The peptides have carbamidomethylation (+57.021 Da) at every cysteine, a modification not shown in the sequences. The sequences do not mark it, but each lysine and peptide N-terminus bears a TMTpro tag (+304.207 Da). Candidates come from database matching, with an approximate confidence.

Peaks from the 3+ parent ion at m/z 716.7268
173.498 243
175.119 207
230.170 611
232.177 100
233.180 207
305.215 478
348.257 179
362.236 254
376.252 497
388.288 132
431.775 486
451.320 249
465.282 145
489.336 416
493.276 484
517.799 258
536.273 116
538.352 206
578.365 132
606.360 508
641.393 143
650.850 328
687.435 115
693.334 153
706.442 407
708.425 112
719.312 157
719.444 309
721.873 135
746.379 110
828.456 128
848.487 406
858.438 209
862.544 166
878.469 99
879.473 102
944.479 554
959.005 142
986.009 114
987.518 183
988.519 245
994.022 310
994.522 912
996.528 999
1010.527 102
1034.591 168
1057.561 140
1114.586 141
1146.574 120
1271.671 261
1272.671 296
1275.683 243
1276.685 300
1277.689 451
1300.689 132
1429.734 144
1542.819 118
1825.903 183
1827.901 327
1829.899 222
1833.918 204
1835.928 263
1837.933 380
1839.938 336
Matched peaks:
| m/z | ion |
|---|---|
| 451.320 | y(1) +K |
| 538.352 | y(2) +S |
| 706.442 | y(4) +PA |
| 862.544 | y(5) +R |
| 431.775 | y(5)²⁺ |
| 1034.591 | y(7) +GD |
| 517.799 | y(7)²⁺ |
| 1300.689 | y(9) +HE |
| 650.850 | y(9)²⁺ |
| 1429.734 | y(10) +E |
| 1542.819 | y(11) +I |
| 828.456 | y(12)²⁺ +I |
| 362.236 | b(1) +G |
| 493.276 | b(2) +M |
| 606.360 | b(3) +I |
| 719.444 | b(4) +I |
| 848.487 | b(5) +E |
| 1114.586 | b(7) +HE |
| 721.873 | b(10)²⁺ +GDR |
| 465.282 | a(2) |
| 578.365 | a(3) |
| 305.215 | whole tag |
Peptide call: GMIIEHEGDRPASK (almost certain)
Modifications: only the fixed ones; Calculated monoisotopic mass: 2147.1654 Da; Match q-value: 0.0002; Protein: Sodium/calcium exchanger 1 (Slc8a1, Q01728); Position in protein: 270-283; Protein's organism: Rattus norvegicus

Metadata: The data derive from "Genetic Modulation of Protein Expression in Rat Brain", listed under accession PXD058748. Origin (species): Rattus norvegicus. Recorded for this sample: material: whole brain. The sample was digested using trypsin. The fragmentation method was HCD, and the measurements were made on Orbitrap Fusion.